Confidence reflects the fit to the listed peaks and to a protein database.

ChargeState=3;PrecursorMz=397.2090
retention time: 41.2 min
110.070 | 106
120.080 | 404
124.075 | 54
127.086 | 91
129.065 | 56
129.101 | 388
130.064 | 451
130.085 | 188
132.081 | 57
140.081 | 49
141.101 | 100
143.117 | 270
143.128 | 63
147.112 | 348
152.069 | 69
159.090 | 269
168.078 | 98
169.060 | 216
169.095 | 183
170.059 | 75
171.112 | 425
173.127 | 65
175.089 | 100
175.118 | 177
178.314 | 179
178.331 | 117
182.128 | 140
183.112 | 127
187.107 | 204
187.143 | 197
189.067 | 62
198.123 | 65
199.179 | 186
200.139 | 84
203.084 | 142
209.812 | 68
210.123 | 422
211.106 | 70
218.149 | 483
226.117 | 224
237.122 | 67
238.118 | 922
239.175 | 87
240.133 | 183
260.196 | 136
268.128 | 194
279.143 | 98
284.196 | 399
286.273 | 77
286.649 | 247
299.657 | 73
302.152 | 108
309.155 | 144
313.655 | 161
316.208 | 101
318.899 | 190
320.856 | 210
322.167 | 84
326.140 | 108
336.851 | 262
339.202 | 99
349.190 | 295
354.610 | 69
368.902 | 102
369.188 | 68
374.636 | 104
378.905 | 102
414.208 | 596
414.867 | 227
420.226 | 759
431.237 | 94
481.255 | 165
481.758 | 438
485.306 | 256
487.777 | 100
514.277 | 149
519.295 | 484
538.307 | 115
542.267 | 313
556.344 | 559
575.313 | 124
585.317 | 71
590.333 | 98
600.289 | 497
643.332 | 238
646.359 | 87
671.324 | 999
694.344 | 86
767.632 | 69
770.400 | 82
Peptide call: ARADWAVAMAK, 0.99
PTMs: none | Molecular formula: C52H84N16O14S | Monoisotopic mass: 1188.6074 Da | Precursor mass error: -1.8 ppm | Explained intensity: 32% | Bond coverage: 7 of 10 | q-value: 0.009 | Precursor neutral mass: 1188.605 Da
Assigned peaks: 671.324 (b6), 420.226 (y4), 414.208 (b4), 600.289 (b5), 519.295 (y5), 218.149 (y2), 129.101 (y1-H2O), 147.112 (y1), 349.190 (y3), 159.090 (immonium W), 643.332 (a6), 130.085 (y1-NH3), 302.152 (int VAM), 590.333 (y6), 200.139 (y2-H2O), 770.400 (b7)

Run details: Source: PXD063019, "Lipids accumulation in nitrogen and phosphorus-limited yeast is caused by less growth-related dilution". The study covers Yarrowia lipolytica and Rhodotorula toruloides. The digest was prepared with trypsin. Which fragmentation method? HCD.